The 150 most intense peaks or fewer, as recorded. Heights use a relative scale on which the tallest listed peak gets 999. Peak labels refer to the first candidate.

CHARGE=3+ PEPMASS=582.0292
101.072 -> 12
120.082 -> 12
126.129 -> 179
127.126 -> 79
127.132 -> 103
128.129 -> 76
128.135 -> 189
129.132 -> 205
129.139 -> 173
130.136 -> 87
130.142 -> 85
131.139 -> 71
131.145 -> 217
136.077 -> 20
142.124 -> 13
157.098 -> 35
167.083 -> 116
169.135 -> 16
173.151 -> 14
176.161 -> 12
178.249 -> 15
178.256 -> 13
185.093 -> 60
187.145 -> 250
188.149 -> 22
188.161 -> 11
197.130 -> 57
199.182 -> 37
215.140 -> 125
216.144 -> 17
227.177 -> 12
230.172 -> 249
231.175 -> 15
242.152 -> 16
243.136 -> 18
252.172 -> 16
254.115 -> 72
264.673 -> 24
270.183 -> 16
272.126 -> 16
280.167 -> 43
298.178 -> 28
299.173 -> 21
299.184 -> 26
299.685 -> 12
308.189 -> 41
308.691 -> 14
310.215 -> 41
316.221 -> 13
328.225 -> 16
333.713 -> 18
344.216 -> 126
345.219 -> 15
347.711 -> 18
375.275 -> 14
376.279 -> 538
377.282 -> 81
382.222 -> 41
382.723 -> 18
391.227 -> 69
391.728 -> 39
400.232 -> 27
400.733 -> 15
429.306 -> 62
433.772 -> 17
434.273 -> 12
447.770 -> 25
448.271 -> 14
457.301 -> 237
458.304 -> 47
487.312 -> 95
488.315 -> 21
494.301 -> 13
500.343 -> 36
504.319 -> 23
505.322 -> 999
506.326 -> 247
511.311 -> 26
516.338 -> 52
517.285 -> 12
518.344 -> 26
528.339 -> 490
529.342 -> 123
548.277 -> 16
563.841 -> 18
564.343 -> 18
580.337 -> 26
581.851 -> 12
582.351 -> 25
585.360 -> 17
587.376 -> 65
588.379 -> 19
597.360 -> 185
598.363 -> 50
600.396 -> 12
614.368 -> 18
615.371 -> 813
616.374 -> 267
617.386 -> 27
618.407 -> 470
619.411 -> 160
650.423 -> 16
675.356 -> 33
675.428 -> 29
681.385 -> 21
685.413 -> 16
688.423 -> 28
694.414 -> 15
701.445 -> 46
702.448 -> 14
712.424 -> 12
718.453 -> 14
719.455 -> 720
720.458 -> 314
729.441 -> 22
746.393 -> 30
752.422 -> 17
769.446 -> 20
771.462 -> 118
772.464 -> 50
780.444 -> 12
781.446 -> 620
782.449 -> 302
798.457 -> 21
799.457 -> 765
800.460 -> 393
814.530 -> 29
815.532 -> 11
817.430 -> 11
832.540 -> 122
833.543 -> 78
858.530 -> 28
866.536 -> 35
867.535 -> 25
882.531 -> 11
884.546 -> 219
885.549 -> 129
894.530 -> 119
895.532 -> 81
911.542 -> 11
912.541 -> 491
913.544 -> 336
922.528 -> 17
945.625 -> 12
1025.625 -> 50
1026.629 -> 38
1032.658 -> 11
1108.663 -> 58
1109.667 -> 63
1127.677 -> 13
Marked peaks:
mz,ion
376.279,y1
505.322,y2
618.407,y3
719.455,y4
832.540,y5
945.625,y6
1032.658,y7
344.216,b1
457.301,b2
528.339,b3
615.371,b4
712.424,b5
799.457,b6
912.541,b7
1025.625,b8
487.312,y2-H2O
600.396,y3-H2O
701.445,y4-H2O
814.530,y5-H2O
511.311,b3-NH3
597.360,b4-H2O
694.414,b5-H2O
781.446,b6-H2O
894.530,b7-H2O
1108.663,b9-H2O
316.221,a1
429.306,a2
500.343,a3
587.376,a4
771.462,a6
884.546,a7
157.098,internal SP-CO
167.083,internal SP-H2O
185.093,internal SP
187.145,internal IT-CO
197.130,internal IT-H2O
199.182,internal LI-CO
215.140,internal IT
227.177,internal LI
243.136,internal LE
254.115,internal SPS-H2O
272.126,internal SPS
280.167,internal PSL-H2O
298.178,internal PSL
310.215,internal LIT-H2O
328.225,internal LIT
230.172,cleaved tag
126.129,tag reporter
127.126,tag reporter
127.132,tag reporter
128.129,tag reporter
128.135,tag reporter
129.132,tag reporter
129.139,tag reporter
130.136,tag reporter
130.142,tag reporter
131.139,tag reporter
131.145,tag reporter
188.149,internal IT-CO iso1
216.144,internal IT iso1
231.175,cleaved tag iso1
345.219,b1 iso1
377.282,y1 iso1
458.304,b2 iso1
488.315,y2-H2O iso1
506.326,y2 iso1
529.342,b3 iso1
588.379,a4 iso1
598.363,b4-H2O iso1
616.374,b4 iso1
619.411,y3 iso1
702.448,y4-H2O iso1
720.458,y4 iso1
772.464,a6 iso1
782.449,b6-H2O iso1
800.460,b6 iso1
815.532,y5-H2O iso1
833.543,y5 iso1
885.549,a7 iso1
895.532,b7-H2O iso1
913.544,b7 iso1
1026.629,b8 iso1
1109.667,b9-H2O iso1
Call: [TMT6plex]-NLASPSLITLEK[TMT6plex], very high
Mods: a TMT 6/10/11-plex tag on the N-terminus and a TMT 6/10/11-plex tag on K12
Elemental formula: C73[13C]8H140N16[15N]2O23
Error: +6.3 ppm
Bond coverage: 11 of 11
Protein: Transcriptional regulator, XRE family (Dhaf_1035, B8FZM1)
Location: 39-50
Protein's organism: Desulfitobacterium hafniense
Residues the ladder does not order: none

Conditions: Sample source (organism): Desulfitobacterium hafniense DCB-2. Conditions of this sample: strain: DCB-2; material: cells; extract: OFF-Gel peptide fraction; fraction: 07. Protease used: trypsin. The instrument was Orbitrap Fusion Lumos, and the fragmentation method was HCD.